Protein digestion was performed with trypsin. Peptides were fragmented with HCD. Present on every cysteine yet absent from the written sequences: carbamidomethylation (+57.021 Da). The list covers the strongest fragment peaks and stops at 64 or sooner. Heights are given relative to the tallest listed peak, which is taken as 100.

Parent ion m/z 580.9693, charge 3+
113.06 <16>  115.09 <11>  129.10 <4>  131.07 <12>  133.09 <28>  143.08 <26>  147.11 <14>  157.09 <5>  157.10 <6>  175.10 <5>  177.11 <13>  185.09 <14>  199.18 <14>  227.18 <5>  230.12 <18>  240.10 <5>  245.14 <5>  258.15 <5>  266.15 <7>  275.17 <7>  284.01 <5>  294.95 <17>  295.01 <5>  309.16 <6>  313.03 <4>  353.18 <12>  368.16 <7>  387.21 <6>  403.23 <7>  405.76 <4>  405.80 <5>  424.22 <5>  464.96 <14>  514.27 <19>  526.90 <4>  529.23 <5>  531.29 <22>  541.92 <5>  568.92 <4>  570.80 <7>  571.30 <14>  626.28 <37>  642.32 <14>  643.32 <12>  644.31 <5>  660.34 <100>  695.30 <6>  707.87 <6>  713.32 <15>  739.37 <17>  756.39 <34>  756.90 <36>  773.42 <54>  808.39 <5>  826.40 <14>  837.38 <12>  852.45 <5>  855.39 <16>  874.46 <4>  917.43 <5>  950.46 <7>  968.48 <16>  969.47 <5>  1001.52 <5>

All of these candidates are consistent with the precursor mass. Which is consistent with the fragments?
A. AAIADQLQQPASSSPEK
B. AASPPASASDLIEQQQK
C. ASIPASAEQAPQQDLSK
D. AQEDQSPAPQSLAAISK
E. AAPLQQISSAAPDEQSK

(B)
Matching the b and y ions to the spectrum gives 2 for A, 15 for B, 1 for C, 1 for D and 2 for E.

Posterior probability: 99%
Peaks accounted for: 115.09: a2, 129.10: y1-H2O, 143.08: b2, 147.11: y1, 157.10: internal SP-CO, 185.09: internal SP, 199.18: internal LI-CO, 227.18: internal LI, 230.12: b3, 258.15: y2-NH3, 266.15: y4++, 275.17: y2, 309.16: b4-H2O, 353.18: internal ASPP, 387.21: y6++, 403.23: y3, 424.22: b5, 514.27: y4-NH3, 531.29: y4, 571.30: y10-H2O++, 642.32: y5-H2O, 660.34: y5, 707.87: y13++, 756.39: y14++, 756.90: y14++ M+1, 773.42: y6, 837.38: b10-H2O, 855.39: b10, 950.46: b11-H2O, 968.48: b11